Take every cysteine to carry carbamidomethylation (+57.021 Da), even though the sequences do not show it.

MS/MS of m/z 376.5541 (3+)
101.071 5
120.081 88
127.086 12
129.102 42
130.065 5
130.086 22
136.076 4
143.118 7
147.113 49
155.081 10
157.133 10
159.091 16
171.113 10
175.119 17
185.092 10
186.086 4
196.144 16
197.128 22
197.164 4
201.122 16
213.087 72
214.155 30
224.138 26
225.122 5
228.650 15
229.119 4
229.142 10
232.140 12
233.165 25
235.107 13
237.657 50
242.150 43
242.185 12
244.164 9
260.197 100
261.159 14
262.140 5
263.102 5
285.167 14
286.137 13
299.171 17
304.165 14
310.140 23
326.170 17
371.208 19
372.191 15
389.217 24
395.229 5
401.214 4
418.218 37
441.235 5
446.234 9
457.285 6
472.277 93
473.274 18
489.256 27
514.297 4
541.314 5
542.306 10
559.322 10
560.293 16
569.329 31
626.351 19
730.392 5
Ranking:
1. QIFIGPPDIK: 0.99
Elemental formula: C54H86N12O14
Theoretical neutral mass: 1126.6386 Da
Error: +1.6 ppm
Matched intensity: 68%
Backbone bonds with an ion: 7 of 9
Source protein: Mitochondrial inner membrane m-AAA protease component AFG3L2 (AFG3L2, Q9Y4W6)
Protein positions: 472-481
Measured neutral mass: 1126.640 Da
Order taken from the database: Q1-I2, P7-D8
Peak identities:
  101.071 a1
  120.081 imm. F
  127.086 int GP-28
  129.102 y1-18
  130.086 y1-17
  143.118 int IG-28
  147.113 y1
  155.081 int GP
  171.113 int IG
  185.092 int PD-28
  201.122 int DI-28
  213.087 int PD
  214.155 a2
  224.138 b2-18
  225.122 b2-17
  229.119 int DI
  233.165 int IF-28
  242.150 b2
  242.185 y2-18
  260.197 y2
  261.159 int IF
  285.167 y5(2+)
  310.140 int PPD
  326.170 int PDI
  371.208 b3-18
  372.191 b3-17
  389.217 b3
  472.277 y4
  541.314 b5-18
  559.322 b5
  569.329 y5
  626.351 y6

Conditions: Material from Homo sapiens was analysed. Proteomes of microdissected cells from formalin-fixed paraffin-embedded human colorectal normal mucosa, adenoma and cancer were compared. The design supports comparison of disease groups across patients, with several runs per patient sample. The sample: material: colorectal tissue, microdissected cells (FFPE); clinical group: adenoma. Enzyme used for proteolysis: trypsin. Ions fragmented via HCD.